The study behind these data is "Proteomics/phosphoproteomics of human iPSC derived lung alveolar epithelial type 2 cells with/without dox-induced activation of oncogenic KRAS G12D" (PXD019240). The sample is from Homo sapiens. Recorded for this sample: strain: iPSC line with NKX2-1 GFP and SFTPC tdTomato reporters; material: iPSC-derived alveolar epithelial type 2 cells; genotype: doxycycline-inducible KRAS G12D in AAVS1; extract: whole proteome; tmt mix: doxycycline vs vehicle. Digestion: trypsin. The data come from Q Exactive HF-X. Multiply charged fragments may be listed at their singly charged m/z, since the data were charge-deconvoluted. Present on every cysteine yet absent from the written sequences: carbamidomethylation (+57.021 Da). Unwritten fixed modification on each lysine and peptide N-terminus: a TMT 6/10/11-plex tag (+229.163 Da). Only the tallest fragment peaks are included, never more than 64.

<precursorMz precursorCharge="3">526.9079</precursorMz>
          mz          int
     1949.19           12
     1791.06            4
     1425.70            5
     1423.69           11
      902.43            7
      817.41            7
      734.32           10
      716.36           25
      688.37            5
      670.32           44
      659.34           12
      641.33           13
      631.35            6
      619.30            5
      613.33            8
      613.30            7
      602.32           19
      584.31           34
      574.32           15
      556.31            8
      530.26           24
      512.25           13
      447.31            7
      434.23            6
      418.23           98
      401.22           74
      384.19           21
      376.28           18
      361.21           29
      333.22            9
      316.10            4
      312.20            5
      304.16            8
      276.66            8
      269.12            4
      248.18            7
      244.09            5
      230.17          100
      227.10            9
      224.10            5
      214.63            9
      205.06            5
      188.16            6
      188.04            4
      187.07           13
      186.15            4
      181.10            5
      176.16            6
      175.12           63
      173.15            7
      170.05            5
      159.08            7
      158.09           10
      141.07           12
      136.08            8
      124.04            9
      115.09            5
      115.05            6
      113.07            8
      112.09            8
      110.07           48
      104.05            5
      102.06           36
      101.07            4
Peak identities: 230.17 is intact tag; 418.23 is b2; 401.22 is y3; 175.12 is y1; 670.32 is y6-64; 102.06 is Imm-E; 584.31 is b4-18; 361.21 is b1; 716.36 is b6; 530.26 is y4; 384.19 is y3-17; 602.32 is b4; 574.32 is a4; 641.33 is b5-18; 512.25 is y4-18; 187.07 is int(GE); 659.34 is b5; 734.32 is y6; 158.09 is y1-17; 227.10 is int(EP); 333.22 is a1; 304.16 is y2; 112.09 is Imm-R-17; 613.30 is y5-64; 902.43 is b8; 159.08 is int(GE-28); 631.35 is a5; 115.05 is int(GG); 688.37 is a6; 244.09 is int(GGE); 104.05 is Imm-M; 205.06 is int(GM(ox))
Top hit: MGPSGGEGM(ox)EPER, 99%
Modifications: oxidation on M9
Elemental formula: C60[13C]4H104N17[15N]O24S2
Backbone bonds with an ion: 11 of 12
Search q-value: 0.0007
Source protein: LIM and SH3 domain protein 1 (LASP1, Q14847)
Location: 131-143
Observed mass: 1577.702 Da